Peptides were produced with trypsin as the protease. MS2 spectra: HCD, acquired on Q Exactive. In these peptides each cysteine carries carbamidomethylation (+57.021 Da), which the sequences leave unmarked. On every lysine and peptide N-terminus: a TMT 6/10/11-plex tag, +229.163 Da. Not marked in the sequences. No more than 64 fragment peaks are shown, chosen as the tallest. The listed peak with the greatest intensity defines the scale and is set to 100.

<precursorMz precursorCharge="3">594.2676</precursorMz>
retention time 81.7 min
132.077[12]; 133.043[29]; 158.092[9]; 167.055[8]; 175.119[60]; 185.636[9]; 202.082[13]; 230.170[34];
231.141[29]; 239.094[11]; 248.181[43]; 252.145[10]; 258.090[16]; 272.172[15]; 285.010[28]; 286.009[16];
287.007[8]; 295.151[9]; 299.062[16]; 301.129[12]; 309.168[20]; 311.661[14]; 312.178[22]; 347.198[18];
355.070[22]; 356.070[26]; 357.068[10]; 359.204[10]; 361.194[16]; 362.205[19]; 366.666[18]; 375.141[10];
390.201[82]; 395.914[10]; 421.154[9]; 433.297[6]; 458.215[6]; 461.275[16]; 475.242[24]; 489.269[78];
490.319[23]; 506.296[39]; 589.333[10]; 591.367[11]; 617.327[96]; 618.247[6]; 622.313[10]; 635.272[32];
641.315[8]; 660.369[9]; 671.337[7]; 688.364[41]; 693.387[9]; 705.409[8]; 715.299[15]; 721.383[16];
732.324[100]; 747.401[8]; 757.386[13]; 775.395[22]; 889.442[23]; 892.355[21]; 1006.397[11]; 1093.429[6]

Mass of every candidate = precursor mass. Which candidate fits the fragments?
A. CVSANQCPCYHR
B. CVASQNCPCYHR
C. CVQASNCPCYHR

C fits best.

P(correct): 99%
Fragment assignments:
y(1): 175.119
y(2): 312.178
y(3): 475.242
y(4): 635.272
y(5): 732.324
y(5)²⁺: 366.666
y(6): 892.355
y(7): 1006.397
y(8): 1093.429
b(1): 390.201
b(2): 489.269
b(3): 617.327
b(4): 688.364
b(5): 775.395
b(6): 889.442
y(1)-NH3: 158.092
y(2)-NH3: 295.151
y(3)-NH3: 458.215
y(4)-NH3: 618.247
y(5)-NH3: 715.299
b(4)-NH3: 671.337
b(5)-H2O: 757.386
a(1): 362.205
a(2): 461.275
a(3): 589.333
a(4): 660.369
a(5): 747.401
int. SN: 202.082
int. CP: 258.090
int. YH: 301.129
int. PCY: 421.154
immonium C(cam): 133.043
tag ion: 230.170